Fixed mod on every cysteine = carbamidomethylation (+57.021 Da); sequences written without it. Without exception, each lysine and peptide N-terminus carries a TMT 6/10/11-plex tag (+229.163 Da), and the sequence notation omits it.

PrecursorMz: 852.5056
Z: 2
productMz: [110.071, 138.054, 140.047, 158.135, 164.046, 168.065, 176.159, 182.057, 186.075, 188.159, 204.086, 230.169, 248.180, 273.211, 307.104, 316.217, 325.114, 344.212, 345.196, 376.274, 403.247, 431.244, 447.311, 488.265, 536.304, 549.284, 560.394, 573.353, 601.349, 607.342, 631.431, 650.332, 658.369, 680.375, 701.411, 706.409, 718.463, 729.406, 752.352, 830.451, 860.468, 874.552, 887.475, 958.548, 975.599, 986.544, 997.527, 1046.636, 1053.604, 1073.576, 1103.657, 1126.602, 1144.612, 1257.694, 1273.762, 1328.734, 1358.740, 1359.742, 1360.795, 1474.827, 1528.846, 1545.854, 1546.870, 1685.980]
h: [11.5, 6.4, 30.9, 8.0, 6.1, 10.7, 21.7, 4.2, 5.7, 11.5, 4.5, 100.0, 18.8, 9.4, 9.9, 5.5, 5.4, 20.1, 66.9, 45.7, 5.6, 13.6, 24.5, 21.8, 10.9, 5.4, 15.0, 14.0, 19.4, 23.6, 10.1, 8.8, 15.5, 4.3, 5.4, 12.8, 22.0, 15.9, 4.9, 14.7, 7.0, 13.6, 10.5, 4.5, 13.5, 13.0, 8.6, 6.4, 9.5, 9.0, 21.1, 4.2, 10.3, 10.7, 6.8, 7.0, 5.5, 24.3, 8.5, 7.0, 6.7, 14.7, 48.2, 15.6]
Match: NSGIGATGVSALAK (confidence 99%)
PTMs: only the fixed ones
Elemental formula: C68[13C]8H132N18[15N]2O23
Precursor mass error: -1.0 ppm
Matched intensity: 53%
From protein: Uncharacterized protein (NEMVEDRAFT_v1g195848, A7T5S5)
Position in protein: 134-147
Taxon: Nematostella vectensis
Observed mass: 1702.997 Da
Residues the ladder does not order: none
Annotated peaks: cleaved tag at 230.169, a1 at 316.217, b1 at 344.212, y1 at 376.274, a2 at 403.247, b2 at 431.244, y2 at 447.311, b3 at 488.265, y3 at 560.394, a4 at 573.353, b4 at 601.349, y4 at 631.431, b5 at 658.369, a6 at 701.411, y5 at 718.463, b6 at 729.406, b7 at 830.451, y7 at 874.552, b8 at 887.475, a9 at 958.548, y8 at 975.599, b9 at 986.544, y9 at 1046.636, b10 at 1073.576, y10 at 1103.657, b11-18 at 1126.602, b11 at 1144.612, b12 at 1257.694, y12 at 1273.762, b13 at 1328.734, y13 at 1360.795

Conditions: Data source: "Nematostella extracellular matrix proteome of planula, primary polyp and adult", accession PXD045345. In terms of species, the sample is from Nematostella vectensis. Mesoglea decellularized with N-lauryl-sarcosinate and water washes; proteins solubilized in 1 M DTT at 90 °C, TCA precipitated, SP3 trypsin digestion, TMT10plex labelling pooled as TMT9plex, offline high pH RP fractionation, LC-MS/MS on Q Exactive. The digest was prepared with trypsin. Analysis was carried out on Q Exactive.